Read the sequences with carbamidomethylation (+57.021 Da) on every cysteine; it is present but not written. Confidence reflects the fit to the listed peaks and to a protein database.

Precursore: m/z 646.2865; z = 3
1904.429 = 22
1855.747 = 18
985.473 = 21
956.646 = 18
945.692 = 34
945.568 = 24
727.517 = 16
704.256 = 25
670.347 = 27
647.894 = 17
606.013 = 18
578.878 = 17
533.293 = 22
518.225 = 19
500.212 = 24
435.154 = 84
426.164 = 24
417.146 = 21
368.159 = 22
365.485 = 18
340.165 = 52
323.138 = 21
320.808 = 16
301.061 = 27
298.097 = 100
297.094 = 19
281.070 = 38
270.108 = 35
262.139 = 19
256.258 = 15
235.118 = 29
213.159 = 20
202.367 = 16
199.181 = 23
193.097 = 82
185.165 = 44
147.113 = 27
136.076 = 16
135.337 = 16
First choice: CHHPGDFTPAM(+15.99)HASLDK, 65%; alternatively CHHPGDFTP(+15.99)AMHASLDK, 35%
Observed mass: 1935.838 Da
Fragment assignments under the best match:
| m/z | ion |
|---|---|
| 298.097 | b2+ |
| 435.154 | b3+ |
| 270.108 | internal PGD |
| 670.347 | y6+ |
| 147.113 | y1+ |
| 704.256 | b6+ |
| 426.164 | b7++ |
| 533.293 | y5+ |
| 417.146 | b3-H2O+ |
| 985.473 | y9+ |
| 262.139 | y2+ |
| 518.225 | internal PGDFT |

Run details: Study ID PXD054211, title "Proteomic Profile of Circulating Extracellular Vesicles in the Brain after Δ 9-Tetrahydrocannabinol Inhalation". The sample derives from Rattus norvegicus. Recorded for this sample: strain: Wistar; material: cerebrospinal fluid extracellular vesicles; extract: size-exclusion EV isolation, RIPA lysis, tryptic digest. Digestion was done with trypsin. Which instrument? Q Exactive HF-X.